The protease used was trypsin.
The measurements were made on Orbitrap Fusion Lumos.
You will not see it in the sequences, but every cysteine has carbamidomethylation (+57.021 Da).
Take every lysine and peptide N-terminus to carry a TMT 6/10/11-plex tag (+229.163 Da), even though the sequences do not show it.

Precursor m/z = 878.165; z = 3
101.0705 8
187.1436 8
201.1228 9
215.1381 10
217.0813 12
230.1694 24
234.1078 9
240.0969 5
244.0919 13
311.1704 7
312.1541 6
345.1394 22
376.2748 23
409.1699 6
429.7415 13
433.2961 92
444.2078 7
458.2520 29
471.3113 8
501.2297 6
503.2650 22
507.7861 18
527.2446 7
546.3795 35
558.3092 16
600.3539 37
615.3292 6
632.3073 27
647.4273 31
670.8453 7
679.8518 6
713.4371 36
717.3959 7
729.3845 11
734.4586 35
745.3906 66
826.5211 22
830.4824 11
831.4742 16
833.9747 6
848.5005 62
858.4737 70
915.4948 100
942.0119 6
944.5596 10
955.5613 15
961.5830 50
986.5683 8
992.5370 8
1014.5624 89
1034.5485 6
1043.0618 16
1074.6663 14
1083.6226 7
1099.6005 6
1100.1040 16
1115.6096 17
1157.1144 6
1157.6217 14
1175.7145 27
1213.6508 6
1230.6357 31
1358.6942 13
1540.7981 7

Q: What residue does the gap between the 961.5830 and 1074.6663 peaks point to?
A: The step is 113.0833; leucine or isoleucine (L/I) has residue mass 113.0841 and matches it.

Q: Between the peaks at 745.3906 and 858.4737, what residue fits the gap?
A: Observed 113.0831, residue mass 113.0841, matched to leucine or isoleucine (L/I).

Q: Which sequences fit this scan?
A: GTDELLGVTDQVTIINSTLGK - secure

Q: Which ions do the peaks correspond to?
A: {"101.0705": "Q immonium", "187.1436": "TI-CO internal", "201.1228": "VT internal", "215.1381": "TI internal", "217.0813": "TD internal", "230.1694": "tag ion", "244.0919": "DQ internal", "345.1394": "TDQ internal", "376.2748": "y1", "433.2961": "y2", "444.2078": "VTDQ internal", "503.2650": "b3", "546.3795": "y3", "632.3073": "b4", "647.4273": "y4", "717.3959": "a5", "734.4586": "y5", "745.3906": "b5", "830.4824": "y6-H2O", "831.4742": "y6-NH3", "848.5005": "y6", "858.4737": "b6", "915.4948": "b7", "961.5830": "y7", "986.5683": "a8", "1014.5624": "b8", "1074.6663": "y8", "1115.6096": "b9", "1175.7145": "y9", "1230.6357": "b10", "1358.6942": "b11", "1540.7981": "b13-H2O"}